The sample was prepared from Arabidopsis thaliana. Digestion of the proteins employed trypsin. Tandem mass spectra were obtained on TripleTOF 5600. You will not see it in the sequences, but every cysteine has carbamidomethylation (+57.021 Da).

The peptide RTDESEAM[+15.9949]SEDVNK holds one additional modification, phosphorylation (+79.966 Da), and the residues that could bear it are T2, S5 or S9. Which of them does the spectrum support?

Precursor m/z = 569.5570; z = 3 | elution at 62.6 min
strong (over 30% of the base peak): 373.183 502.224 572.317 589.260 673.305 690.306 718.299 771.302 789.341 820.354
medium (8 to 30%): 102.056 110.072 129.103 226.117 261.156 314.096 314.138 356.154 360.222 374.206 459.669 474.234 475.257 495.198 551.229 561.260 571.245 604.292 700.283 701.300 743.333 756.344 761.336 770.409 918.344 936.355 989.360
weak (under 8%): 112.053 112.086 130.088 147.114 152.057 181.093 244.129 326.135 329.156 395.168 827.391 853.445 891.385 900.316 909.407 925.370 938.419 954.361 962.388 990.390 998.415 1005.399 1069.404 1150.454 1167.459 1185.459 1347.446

Modification site S9, peptide RTDESEAM[+15.9949]S[+79.9663]EDVNK. Ion(s) b_6 at 718.299, y_6 at 771.302 and b_7 at 789.341: match for S9, no match for S5. Fits S9, not T2: b_4 at 502.224, b_6 at 718.299 and b_7 at 789.341.

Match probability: 0.99
Annotation: y_1 (147.114); y_2 (261.156); y_3 (360.222); y_4 (475.257); y_5 (604.292); y_6 (771.302); y_7 (918.344); y_7(2+) (459.669); y_8 (989.360); b_3 (373.183); b_4 (502.224); b_5 (589.260); b_6 (718.299); b_7 (789.341); b_7(2+) (395.168); b_8 (936.355); b_11 (1347.446); y_1-H2O (129.103); y_1-NH3 (130.088); y_2-NH3 (244.129); y_6-H3PO4 (673.305); y_7-H3PO4 (820.354); y_7-H2O (900.316); y_8-H3PO4 (891.385); y_8-CH4SO (925.370); b_3-NH3 (356.154); b_5-H2O (571.245); b_6-H2O (700.283); b_9-H3PO4 (1005.399); a_4 (474.234); a_5 (561.260); a_6 (690.306); immonium E (102.056); immonium R-NH3 (112.086)